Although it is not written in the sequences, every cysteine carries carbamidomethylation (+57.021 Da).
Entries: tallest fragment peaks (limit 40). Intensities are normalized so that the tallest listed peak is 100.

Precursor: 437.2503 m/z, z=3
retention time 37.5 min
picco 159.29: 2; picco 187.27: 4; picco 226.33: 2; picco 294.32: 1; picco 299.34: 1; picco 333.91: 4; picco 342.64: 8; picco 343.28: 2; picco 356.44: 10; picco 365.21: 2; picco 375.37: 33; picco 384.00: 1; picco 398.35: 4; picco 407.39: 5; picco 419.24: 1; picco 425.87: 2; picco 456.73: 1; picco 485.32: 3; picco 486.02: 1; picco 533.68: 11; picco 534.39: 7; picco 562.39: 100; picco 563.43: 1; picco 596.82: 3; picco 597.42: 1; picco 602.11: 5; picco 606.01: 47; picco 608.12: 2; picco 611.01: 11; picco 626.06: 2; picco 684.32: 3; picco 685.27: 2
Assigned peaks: b2 at 187.27 | y6(2+) at 342.64 | y10(3+) at 356.44 | y11(3+) or y3-18 at 375.37 | y7(2+) at 407.39 | y9(2+) at 485.32 | y10(2+) at 533.68 | y11(2+) at 562.39 | y12-18(2+) at 596.82 | y12(2+) at 606.01 | y6 at 684.32 | y6 isotope at 685.27
Proposed sequence: VSGPGVEPHGVLR[Label:13C(6)] (0.99)
Molecular formula: C51[13C]6H94N18O17
Precursor mass error: +3.4 ppm
Share of listed intensity explained: 81%
Backbone bonds with an ion: 6 of 12
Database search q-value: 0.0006
From protein: Filamin-C (Flnc, Q8VHX6)
Species: Mus musculus
Neutral mass: 1308.729 Da
Stretches of unproven order: G5-V6, P8-R13

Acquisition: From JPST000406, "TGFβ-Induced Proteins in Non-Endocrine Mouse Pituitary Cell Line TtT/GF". The sample was obtained from Mus musculus. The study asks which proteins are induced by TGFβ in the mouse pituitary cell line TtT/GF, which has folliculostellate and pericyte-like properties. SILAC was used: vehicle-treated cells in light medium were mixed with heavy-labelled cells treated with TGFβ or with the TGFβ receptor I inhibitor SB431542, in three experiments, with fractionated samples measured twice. Experimental condition: strain: TtT/GF; material: cultured cells; silac mix: vehicle (light) and SB431542 TGFβ receptor I inhibitor (heavy); fraction: fraction 16. The peptides come from proteins digested with trypsin. MS used: LTQ Orbitrap. MS2 resolution: low (0.5 m/z tolerance).